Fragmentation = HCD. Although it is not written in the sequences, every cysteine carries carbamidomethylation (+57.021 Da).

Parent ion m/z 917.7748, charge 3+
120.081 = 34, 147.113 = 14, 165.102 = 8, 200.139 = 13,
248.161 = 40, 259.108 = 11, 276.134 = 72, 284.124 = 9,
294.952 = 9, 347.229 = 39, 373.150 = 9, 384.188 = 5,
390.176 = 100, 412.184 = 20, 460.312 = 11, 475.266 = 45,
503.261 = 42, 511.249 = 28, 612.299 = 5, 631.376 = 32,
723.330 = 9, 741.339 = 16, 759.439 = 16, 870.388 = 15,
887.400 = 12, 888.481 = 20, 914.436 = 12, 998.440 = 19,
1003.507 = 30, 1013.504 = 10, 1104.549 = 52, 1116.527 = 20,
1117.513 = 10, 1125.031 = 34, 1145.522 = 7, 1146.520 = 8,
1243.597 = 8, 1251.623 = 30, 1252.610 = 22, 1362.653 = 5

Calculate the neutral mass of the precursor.
It comes to 2750.303 Da, via (m/z − 1.00728) × 3.

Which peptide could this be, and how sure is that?
- FQNIPGEQVTEEQFTDEQGNIVTK (99%)

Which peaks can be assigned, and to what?
- y1, 147.11
- y2, 248.16
- y3, 347.23
- y4, 460.31
- y6, 631.38
- y7, 759.44
- y8, 888.48
- y9, 1003.51
- y10, 1104.55
- y11, 1251.62
- y20^2, 1125.03
- b2, 276.13
- b3, 390.18
- b4, 503.26
- b8, 914.44
- b9, 1013.50
- b11, 1243.60
- y12-NH3, 1362.65
- y20-NH3^2, 1116.53
- b2-NH3, 259.11
- b3-NH3, 373.15
- a4, 475.27
- int(PGE), 284.12
- int(PGEQ), 412.18
- int(PGEQV), 511.25
- int(PGEQVT), 612.30
- immonium F, 120.08

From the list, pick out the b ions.
b2, b3, b4, b8, b9 and b11.

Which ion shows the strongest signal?
The ion at m/z 390.176 is b3, corresponding to the first 3 residues (FQN), charge 1+.

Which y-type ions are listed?
y1, y2, y3, y4, y6, y7, y8, y9, y10, y11 and y20.